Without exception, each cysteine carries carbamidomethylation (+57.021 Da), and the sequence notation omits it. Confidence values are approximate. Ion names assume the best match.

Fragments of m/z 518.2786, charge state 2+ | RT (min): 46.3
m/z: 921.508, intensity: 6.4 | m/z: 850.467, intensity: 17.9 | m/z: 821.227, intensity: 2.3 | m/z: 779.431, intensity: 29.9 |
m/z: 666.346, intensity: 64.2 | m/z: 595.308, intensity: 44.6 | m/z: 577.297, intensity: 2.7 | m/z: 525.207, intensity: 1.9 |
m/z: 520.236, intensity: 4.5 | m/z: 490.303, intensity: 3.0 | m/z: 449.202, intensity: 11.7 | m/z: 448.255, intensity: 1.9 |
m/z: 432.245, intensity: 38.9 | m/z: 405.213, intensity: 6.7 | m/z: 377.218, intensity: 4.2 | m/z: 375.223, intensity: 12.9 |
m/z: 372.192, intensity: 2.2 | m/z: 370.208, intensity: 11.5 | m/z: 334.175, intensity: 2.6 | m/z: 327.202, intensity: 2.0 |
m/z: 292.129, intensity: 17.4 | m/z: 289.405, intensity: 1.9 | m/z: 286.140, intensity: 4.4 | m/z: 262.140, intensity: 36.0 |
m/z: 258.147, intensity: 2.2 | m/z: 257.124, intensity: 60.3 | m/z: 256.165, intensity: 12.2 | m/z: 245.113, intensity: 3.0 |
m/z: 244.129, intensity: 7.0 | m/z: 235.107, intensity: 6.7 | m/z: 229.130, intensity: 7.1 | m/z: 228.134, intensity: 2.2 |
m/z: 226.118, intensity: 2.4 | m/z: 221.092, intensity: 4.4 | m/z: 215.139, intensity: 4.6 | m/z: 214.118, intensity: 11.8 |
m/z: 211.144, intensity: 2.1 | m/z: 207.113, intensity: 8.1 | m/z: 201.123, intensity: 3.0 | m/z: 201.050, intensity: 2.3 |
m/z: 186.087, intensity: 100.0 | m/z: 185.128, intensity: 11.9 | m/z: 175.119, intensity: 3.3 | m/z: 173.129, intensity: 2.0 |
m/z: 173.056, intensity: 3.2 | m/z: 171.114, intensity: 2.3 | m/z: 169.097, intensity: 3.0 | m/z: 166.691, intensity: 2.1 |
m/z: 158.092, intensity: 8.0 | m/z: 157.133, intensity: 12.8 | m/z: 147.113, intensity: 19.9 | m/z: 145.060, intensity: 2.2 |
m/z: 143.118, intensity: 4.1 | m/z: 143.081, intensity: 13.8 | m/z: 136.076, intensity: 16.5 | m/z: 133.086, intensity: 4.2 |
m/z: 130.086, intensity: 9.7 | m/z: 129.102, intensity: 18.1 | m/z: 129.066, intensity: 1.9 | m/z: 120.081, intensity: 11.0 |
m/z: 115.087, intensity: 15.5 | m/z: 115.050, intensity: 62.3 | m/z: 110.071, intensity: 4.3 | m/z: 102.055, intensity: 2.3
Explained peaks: 147.113 y1 | 262.140 y2 | 375.223 y3 | 432.245 y4 | 595.308 y5 | 666.346 y6 | 779.431 y7 | 850.467 y8 | 921.508 y9 | 115.050 b1 | 186.087 b2 | 257.124 b3 | 370.208 b4 | 129.102 y1-H2O | 130.086 y1-NH3 | 244.129 y2-H2O | 245.113 y2-NH3 | 577.297 y5-H2O | 158.092 a2 | 229.130 a3 | 115.087 int(AA-CO) | 143.081 int(AA) | 143.118 int(GL-CO) | 157.133 int(AL-CO) | 171.114 int(GL) | 185.128 int(AL) | 207.113 int(AY-CO) | 221.092 int(YG) | 235.107 int(AY) | 256.165 int(AAL) | 286.140 int(GLD) | 292.129 int(AYG) | 327.202 int(AALA) | 334.175 int(YGL) | 405.213 int(LAYG) | 449.202 int(YGLD) | 136.076 imm(Y)
Candidates:
- [+43.0058]-AAALAYGLDK, probability 50%
- [+43.0058]-AAAIAYGLDK, probability 50%
The sequence fits with Ile and with Leu.
Observed mass: 1034.543 Da

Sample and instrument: Organism of origin: Homo sapiens. Recorded for this sample: clinical group: histologically normal; time: adult; material: lung; extract: basic reversed-phase peptide fractionation; method: basic reversed-phase fractionation, LTQ Orbitrap Velos; fraction: 07. The fragmentation method was HCD.